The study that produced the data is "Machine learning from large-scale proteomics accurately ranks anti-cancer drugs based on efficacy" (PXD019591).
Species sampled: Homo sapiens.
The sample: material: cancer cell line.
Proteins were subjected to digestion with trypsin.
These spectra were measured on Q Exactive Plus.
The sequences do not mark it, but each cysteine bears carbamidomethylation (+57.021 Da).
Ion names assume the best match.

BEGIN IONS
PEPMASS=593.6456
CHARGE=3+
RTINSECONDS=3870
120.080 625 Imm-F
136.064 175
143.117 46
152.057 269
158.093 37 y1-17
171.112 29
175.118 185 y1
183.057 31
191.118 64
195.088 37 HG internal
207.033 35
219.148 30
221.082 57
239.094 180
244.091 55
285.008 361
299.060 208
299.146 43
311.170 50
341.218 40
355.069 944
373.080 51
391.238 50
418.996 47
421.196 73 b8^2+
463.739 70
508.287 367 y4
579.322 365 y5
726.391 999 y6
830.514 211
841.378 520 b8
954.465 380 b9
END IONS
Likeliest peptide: FGVEHGVDIVFASFVR 90%
Formula: C84H123N21O22 | Calculated monoisotopic mass: 1777.9152 Da | Precursor mass error: -0.1 ppm | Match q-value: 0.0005 | Source protein: Pyruvate kinase PKLR (PKLR, P30613) | Order not shown by the fragments: F1-D8, S13-V15